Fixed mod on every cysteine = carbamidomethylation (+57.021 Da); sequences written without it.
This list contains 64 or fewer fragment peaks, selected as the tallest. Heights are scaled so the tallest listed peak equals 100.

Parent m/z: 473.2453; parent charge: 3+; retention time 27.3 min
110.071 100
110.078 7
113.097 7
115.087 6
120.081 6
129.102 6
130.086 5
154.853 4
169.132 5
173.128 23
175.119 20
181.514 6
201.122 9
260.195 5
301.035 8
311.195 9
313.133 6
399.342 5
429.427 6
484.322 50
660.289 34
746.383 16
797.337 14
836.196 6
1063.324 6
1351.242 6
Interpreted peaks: 175.119 y1 | 484.322 y4 | 311.195 y5^2+ | 660.289 b5 | 797.337 b6 | 110.071 imm(H)
First choice: RWMADHHPVLR
Est. probability: 90%
Calculated mass: 1416.7197 Da
Bond coverage: 4 of 10
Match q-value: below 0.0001
Species: Nitrospira moscoviensis
Precursor neutral mass: 1416.714 Da

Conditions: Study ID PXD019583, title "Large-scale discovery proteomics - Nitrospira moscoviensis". The sample derives from Nitrospira moscoviensis. Sample conditions: run type: fraction series; strain: M-1; genome: NZ_CP011801.1; material: cells; medium: NOB mineral salts medium with nitrite; setting: membrane bioreactor, steady state; extract: soluble protein fraction, high pH reversed-phase fractionated; fraction: high pH fraction 6. Peptides were generated by digestion with trypsin. Acquired on Q Exactive.